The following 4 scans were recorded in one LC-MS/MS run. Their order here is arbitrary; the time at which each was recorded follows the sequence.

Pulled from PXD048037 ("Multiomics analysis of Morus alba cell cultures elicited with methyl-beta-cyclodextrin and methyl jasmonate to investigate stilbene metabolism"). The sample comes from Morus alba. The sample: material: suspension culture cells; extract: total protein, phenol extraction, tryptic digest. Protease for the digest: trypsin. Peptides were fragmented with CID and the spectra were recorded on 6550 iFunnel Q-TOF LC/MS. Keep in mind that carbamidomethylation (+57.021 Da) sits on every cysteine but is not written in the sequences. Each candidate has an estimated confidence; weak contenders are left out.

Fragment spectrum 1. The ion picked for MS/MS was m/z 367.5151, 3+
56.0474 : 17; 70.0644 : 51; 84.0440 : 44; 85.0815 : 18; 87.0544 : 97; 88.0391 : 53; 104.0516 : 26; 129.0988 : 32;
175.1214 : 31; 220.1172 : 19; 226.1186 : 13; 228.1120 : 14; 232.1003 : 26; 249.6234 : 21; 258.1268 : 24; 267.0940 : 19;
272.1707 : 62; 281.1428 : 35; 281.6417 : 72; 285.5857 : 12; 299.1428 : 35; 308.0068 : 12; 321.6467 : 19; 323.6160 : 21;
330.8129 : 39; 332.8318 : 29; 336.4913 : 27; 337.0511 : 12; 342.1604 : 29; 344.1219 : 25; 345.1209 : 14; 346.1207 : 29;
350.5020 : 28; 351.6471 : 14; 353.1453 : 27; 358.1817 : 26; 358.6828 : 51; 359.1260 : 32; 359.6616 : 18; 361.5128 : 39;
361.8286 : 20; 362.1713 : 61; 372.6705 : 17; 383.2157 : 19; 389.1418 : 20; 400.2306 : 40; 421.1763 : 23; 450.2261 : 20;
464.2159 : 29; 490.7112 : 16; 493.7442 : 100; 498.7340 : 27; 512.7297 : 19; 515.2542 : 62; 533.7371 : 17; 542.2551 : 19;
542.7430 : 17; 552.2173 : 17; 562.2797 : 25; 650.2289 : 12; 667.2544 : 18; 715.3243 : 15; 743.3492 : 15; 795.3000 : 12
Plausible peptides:
1) NSRPMDQPR (confident)
Ion assignments: 70.0644 (imm P), 84.0440 (imm Q-NH3), 87.0544 (a1+), 88.0391 (imm D), 104.0516 (imm M), 175.1214 (y1+), 272.1707 (y2+), 358.1817 (b3+), 361.5128 (precursor-H2O+++), 400.2306 (y3+), 450.2261 (y7++), 493.7442 (y8++), 515.2542 (y4+), 743.3492 (y6+)
Elution time: 6.0 minutes

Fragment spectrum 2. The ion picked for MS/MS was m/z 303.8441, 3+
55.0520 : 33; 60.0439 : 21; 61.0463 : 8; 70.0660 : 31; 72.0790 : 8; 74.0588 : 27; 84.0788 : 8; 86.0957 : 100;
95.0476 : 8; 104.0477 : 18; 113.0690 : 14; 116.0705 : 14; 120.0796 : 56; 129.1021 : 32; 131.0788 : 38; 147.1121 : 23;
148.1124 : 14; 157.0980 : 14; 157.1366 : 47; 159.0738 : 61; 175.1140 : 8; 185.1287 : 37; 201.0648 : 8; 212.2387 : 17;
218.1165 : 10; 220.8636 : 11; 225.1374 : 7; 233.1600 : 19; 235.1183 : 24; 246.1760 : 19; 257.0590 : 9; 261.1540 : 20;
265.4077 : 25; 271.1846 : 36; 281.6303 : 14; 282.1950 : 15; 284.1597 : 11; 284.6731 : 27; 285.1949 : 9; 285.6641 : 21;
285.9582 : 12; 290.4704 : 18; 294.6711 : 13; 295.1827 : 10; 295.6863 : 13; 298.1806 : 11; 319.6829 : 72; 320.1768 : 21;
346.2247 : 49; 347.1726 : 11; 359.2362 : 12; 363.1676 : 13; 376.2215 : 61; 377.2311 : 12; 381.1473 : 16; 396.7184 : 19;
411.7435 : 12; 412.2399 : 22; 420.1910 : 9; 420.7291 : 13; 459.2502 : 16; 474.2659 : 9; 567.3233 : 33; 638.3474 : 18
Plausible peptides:
1) SALAPHVSK (probable)
Ion assignments: 60.0439 (a1+), 70.0660 (imm P), 72.0790 (imm V), 74.0588 (y1++), 86.0957 (imm L/I), 129.1021 (y1-H2O+), 131.0788 (a2+), 147.1121 (y1+), 159.0738 (b2+), 284.1597 (y5++), 319.6829 (y6++), 376.2215 (y7++), 411.7435 (y8++), 567.3233 (y5+), 638.3474 (y6+)
Elution time: 14.6 minutes

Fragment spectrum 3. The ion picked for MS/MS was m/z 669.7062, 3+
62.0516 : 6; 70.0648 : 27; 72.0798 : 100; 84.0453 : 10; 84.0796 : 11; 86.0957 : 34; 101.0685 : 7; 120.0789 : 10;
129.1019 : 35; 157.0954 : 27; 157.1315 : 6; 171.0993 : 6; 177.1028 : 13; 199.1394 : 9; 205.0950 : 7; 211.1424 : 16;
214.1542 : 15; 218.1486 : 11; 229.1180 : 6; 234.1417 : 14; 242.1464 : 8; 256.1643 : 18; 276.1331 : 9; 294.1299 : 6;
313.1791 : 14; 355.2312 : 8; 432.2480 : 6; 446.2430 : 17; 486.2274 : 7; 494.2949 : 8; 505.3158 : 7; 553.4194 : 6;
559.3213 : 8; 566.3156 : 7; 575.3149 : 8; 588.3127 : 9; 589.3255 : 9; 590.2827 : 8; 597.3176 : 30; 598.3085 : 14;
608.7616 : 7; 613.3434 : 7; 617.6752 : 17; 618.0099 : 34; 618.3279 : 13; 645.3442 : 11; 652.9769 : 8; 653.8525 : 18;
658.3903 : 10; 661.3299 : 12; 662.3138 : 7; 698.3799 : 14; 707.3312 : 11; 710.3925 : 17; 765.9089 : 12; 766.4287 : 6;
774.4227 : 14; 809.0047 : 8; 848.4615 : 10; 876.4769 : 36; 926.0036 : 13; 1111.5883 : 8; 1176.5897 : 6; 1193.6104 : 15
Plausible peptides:
1) GVVGFQLLPNGNIVLHDSK (confident)
Ion assignments: 70.0648 (imm P), 72.0798 (imm V), 84.0453 (imm Q-NH3), 84.0796 (imm K-NH3), 86.0957 (imm L/I), 120.0789 (imm F), 129.1019 (a2+), 157.0954 (b2+), 177.1028 (GF-CO internal), 205.0950 (GF internal), 211.1424 (LP internal), 214.1542 (QL-CO internal), 234.1417 (y2+), 242.1464 (QL internal), 256.1643 (b3+), 276.1331 (FQ internal), 313.1791 (b4+), 355.2312 (QLL internal), 486.2274 (y4+), 588.3127 (b6+), 597.3176 (y11++), 617.6752 (y17+++), 618.0099 (y17+++ isotope), 645.3442 (y12-NH3++), 653.8525 (y12++), 698.3799 (y6+), 710.3925 (y13++), 765.9089 (y14-NH3++), 774.4227 (y14++), 876.4769 (y16++), 926.0036 (y17++), 1176.5897 (y11-NH3+), 1193.6104 (y11+)
Elution time: 78.0 minutes

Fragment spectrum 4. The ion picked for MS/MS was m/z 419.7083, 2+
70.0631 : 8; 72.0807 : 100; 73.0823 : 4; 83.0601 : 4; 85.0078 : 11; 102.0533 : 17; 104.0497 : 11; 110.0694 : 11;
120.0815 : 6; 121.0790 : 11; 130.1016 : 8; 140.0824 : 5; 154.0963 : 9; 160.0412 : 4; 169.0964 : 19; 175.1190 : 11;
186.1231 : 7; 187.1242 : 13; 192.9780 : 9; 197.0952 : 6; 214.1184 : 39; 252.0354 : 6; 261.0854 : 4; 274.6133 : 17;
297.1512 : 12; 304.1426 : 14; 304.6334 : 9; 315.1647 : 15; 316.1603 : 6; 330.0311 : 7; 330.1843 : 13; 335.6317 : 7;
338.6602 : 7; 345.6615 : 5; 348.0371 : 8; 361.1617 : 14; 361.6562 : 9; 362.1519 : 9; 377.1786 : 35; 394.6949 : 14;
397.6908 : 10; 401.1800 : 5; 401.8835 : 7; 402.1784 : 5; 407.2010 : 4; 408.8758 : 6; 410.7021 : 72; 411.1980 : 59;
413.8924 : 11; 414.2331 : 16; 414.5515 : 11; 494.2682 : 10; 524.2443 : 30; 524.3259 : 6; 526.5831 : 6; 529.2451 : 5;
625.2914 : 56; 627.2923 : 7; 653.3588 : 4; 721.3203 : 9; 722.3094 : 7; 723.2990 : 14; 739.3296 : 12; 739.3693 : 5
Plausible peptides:
1) VNTFSDR (probable)
Ion assignments: 72.0807 (imm V), 120.0815 (imm F), 175.1190 (y1+), 186.1231 (a2+), 197.0952 (b2-NH3+), 214.1184 (b2+), 297.1512 (b3-H2O+), 304.1426 (y5-H2O++), 304.6334 (y5-NH3++), 315.1647 (b3+), 361.1617 (y6-H2O++), 361.6562 (y6-NH3++), 377.1786 (y3+), 410.7021 (precursor-H2O++), 411.1980 (precursor-NH3++), 524.2443 (y4+), 625.2914 (y5+), 721.3203 (y6-H2O+), 722.3094 (y6-NH3+), 739.3296 (y6+)
Elution time: 13.0 minutes